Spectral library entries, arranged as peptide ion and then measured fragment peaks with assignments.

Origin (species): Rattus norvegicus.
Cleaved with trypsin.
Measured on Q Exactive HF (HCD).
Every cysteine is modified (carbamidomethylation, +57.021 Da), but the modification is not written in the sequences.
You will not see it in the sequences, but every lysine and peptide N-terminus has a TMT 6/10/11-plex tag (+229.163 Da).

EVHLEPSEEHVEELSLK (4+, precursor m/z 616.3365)
101.072 | 5
102.056 | 10 <Imm-E>
110.072 | 100 <Imm-H>
120.081 | 16
136.076 | 17
169.133 | 6
175.119 | 10
201.124 | 6 <int. LS>
221.100 | 7
227.103 | 6 <int. EP>
230.170 | 39 <whole tag>
248.181 | 32
249.099 | 16
283.096 | 8
284.176 | 16
285.676 | 5
288.083 | 8
298.174 | 55 <b3++>
304.288 | 6
343.254 | 5
354.715 | 16 <b4++>
358.230 | 6
359.213 | 9 <b1+>
376.276 | 99 <y1+>
405.241 | 6
407.226 | 8
416.231 | 6
419.238 | 41 <b5++>
443.176 | 10 <int. EPSE>
447.313 | 13
458.283 | 20 <b2+>
467.230 | 5
469.198 | 5
471.312 | 5
472.905 | 22 <b10+++>
475.346 | 13
489.360 | 31 <y2+>
505.321 | 24
515.304 | 15 <y7-NH3++>
548.942 | 8 <b12+++>
562.341 | 19
567.339 | 7 <a3+>
575.805 | 6 <b8++>
576.393 | 55 <y3+>
580.232 | 11
589.338 | 6
591.952 | 14 <b13+++>
595.342 | 45 <b3+>
600.366 | 5
604.388 | 31
617.981 | 13
639.867 | 7
640.318 | 28 <b9++>
662.319 | 5
679.307 | 7 <int. PSEEHV>
689.477 | 19 <y4+>
694.855 | 7
696.409 | 12
703.452 | 7
708.414 | 8
708.856 | 14 <b10++>
718.436 | 11
719.425 | 6
721.376 | 18
728.415 | 17
729.408 | 7
733.426 | 5
741.382 | 6
750.367 | 5
752.394 | 7
756.404 | 7
758.380 | 5 <b11++>
778.935 | 5
799.906 | 5
804.425 | 5 <y12-H2O++>
805.448 | 8
808.346 | 7
813.434 | 20 <y12++>
818.523 | 21 <y5+>
819.512 | 7
837.468 | 23 <b5+>
841.508 | 11
844.952 | 6
845.961 | 6
846.473 | 6
847.448 | 7
856.448 | 6
868.951 | 6 <y13-H2O++>
875.553 | 5
884.436 | 15
900.491 | 8
904.477 | 6
927.463 | 14
928.466 | 15
929.532 | 8
937.385 | 7
947.567 | 28 <y6+>
1046.625 | 9 <y7+>
1128.564 | 11
1279.646 | 5 <b9+>
ID confidence: very strong, 99%